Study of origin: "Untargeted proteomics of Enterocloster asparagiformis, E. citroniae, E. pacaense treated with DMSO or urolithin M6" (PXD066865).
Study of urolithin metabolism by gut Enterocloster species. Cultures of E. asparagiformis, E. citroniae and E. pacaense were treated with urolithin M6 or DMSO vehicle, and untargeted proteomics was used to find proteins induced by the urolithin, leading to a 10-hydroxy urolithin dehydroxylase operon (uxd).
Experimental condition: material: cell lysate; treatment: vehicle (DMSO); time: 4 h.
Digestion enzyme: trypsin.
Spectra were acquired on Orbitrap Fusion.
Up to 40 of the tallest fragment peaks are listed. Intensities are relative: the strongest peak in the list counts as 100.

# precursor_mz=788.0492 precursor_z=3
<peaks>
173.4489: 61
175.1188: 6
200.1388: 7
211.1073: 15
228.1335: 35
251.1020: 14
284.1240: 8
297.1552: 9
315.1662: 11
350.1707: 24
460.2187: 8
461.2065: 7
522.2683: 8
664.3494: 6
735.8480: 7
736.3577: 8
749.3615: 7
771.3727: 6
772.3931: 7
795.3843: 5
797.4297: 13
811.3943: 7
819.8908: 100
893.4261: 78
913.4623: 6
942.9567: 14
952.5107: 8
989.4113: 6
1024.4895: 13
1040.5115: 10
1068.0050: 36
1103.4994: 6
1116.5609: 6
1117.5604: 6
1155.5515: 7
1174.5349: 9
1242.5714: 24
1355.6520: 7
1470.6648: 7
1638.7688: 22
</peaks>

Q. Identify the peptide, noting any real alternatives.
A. VQSYVFPADISDQDFKEAFR [0.99]

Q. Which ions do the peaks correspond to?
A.
  175.1188 y1
  200.1388 a2
  211.1073 b2-NH3
  228.1335 b2
  251.1020 int(SY)
  284.1240 int(PAD)
  297.1552 b3-H2O
  315.1662 b3
  350.1707 int(SYV)
  460.2187 b4-H2O
  461.2065 b4-NH3
  522.2683 y4
  735.8480 y12^2+
  771.3727 y13^2+
  797.4297 y6
  819.8908 y14^2+
  893.4261 y15^2+
  942.9567 y16^2+
  1024.4895 y17^2+
  1040.5115 y8
  1068.0050 y18^2+
  1155.5515 y9
  1242.5714 y10
  1355.6520 y11
  1638.7688 y14

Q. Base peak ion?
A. Peak at m/z 819.8908, assigned y14^2+: the last 14 residues (PADISDQDFKEAFR), charge 2+.

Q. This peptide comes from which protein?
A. Bifunctional protein FolD (folD, A0ABV1D081, Enterocloster hominis), residues 60 to 79.

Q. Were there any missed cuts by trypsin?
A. 1 skipped, after K16.

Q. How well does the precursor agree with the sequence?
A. The calculated value is m/z 788.0499, and the resulting error is -0.8 ppm.